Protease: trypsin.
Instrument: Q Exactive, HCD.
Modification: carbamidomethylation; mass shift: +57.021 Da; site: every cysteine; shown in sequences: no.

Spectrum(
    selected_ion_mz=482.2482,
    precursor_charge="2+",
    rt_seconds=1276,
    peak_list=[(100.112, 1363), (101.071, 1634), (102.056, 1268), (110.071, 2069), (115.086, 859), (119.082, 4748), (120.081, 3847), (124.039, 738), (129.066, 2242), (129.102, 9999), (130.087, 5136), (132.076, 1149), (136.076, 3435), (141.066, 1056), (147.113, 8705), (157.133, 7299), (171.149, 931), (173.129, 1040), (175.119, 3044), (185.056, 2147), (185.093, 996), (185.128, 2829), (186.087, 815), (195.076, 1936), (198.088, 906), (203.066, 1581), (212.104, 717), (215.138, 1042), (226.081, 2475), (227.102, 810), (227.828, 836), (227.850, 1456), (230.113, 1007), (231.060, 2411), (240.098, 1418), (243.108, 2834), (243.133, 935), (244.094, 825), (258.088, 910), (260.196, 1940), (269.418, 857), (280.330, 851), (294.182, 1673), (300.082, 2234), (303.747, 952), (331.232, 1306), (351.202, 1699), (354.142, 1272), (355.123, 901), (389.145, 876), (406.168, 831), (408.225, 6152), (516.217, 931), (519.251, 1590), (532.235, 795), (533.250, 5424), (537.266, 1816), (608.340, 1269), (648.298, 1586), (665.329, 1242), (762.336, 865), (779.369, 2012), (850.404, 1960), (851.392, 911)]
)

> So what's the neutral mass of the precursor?
962.482 Da, obtained as 2 × (m/z − 1.00728).

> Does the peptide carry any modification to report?
None to report.

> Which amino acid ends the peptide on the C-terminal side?
K, that is, lysine.

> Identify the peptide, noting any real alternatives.
LANQEGGFK (0.99)

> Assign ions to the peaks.
129.102 -> y1-H2O, 147.113 -> y1, 157.133 -> a2, 408.225 -> y4, 130.087 -> y1-NH3, 120.081 -> Imm-F, 185.128 -> b2, 226.081 -> int EGG-H2O, 779.369 -> y7, 850.404 -> y8, 537.266 -> y5, 351.202 -> y3, 294.182 -> y2, 101.071 -> Imm-Q, 519.251 -> y5-H2O, 648.298 -> y6-NH3, 102.056 -> Imm-E, 665.329 -> y6, 762.336 -> y7-NH3, 244.094 -> int EGG

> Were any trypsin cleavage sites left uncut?
Zero.

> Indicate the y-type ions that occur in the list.
y1, y2, y3, y4, y5, y6, y7 and y8.

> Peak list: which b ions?
b2.

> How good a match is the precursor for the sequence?
By calculation the m/z is 482.2483, which means an error of -0.3 ppm.